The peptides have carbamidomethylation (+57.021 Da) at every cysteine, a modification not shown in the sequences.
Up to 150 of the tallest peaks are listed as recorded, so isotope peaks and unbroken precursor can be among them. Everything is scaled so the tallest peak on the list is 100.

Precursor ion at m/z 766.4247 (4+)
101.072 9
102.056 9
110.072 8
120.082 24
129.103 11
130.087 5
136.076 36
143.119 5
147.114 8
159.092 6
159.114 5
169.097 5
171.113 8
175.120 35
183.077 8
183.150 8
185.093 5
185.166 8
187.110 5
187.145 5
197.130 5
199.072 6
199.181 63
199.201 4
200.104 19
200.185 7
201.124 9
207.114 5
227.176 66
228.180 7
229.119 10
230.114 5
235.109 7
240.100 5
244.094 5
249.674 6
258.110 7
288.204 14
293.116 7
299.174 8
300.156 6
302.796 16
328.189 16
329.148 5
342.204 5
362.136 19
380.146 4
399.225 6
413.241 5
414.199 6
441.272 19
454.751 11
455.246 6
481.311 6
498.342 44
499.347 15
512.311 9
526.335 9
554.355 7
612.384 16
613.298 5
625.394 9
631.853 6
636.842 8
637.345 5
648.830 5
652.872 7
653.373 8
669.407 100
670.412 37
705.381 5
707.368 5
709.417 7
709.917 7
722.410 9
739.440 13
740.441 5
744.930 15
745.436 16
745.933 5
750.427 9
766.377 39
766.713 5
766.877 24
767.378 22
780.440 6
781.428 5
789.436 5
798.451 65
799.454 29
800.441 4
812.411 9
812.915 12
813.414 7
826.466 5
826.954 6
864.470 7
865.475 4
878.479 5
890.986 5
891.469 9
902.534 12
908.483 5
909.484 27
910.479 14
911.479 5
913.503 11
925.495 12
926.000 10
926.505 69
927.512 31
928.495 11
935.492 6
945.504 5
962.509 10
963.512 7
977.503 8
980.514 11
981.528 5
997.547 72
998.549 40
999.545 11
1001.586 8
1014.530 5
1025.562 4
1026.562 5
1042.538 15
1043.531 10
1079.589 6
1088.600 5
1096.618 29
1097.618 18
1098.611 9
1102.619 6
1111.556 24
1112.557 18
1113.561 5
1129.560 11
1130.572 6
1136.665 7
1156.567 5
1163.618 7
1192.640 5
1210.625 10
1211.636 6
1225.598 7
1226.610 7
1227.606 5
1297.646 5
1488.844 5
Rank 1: ILVDLANPSGRPALAYESVVAQEGNPILR
Est. probability: 99%
Chemical formula: C136H224N38O42 | Precursor error: +4.5 ppm | Explained intensity: 67% | Observed mass: 3061.670 Da | Residues whose order the peaks leave open: V3-D4, P8-A13, S18-V19, P26-I27
Ion assignments: [(669.407, "y6"), (997.547, "y9"), (926.505, "y8"), (227.176, "b2"), (798.451, "y7"), (199.181, "a2"), (498.342, "y4"), (998.549, "y9 M+1"), (670.412, "y6 M+1"), (136.076, "imm. Y"), (175.120, "y1"), (927.512, "y8 M+1"), (1096.618, "y10"), (799.454, "y7 M+1"), (909.484, "y8-NH3"), (441.272, "b4"), (200.104, "AQ internal"), (362.136, "YES-H2O internal"), (1097.618, "y10 M+1"), (612.384, "y5"), (745.436, "b15^2+ M+1"), (328.189, "LVD internal"), (744.930, "b15^2+"), (499.347, "y4 M+1"), (288.204, "y2"), (910.479, "y8-NH3 M+1"), (739.440, "b7"), (925.495, "b18-H2O^2+"), (999.545, "y9 M+2"), (980.514, "y9-NH3"), (454.751, "y8-H2O^2+"), (926.000, "b18-H2O^2+ M+1"), (229.119, "DL internal"), (102.056, "imm. E"), (101.072, "imm. Q"), (625.394, "b6"), (722.410, "b7-NH3"), (201.124, "DL-CO internal"), (653.373, "b13^2+ M+1"), (171.113, "VA internal"), (299.174, "LAN internal"), (554.355, "b5"), (228.180, "b2 M+1"), (258.110, "QE internal"), (293.116, "YE internal"), (235.109, "AY internal"), (709.417, "b14^2+"), (200.185, "a2 M+1"), (652.872, "b13^2+"), (709.917, "b14^2+ M+1"), (455.246, "y8-NH3^2+"), (481.311, "y4-NH3"), (1079.589, "y10-NH3"), (399.225, "VDLA internal"), (249.674, "y4^2+"), (300.156, "DLA internal"), (414.199, "DLAN internal"), (780.440, "y7-H2O"), (143.119, "VA-CO internal"), (169.097, "PA internal"), (185.093, "PS internal"), (230.114, "QE-CO internal"), (187.110, "SV internal"), (740.441, "b7 M+1"), (826.466, "b16^2+"), (329.148, "AQE internal"), (1488.844, "b15"), (207.114, "AY-CO internal"), (890.986, "b17^2+"), (911.479, "y8-NH3 M+2"), (159.114, "SV-CO internal"), (781.428, "y7-NH3"), (240.100, "QE-H2O internal"), (745.933, "b15^2+ M+2"), (380.146, "YES internal")]

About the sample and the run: Species in the dataset: Mus musculus and Rattus norvegicus. Proteolysis: trypsin. Acquired with HCD fragmentation.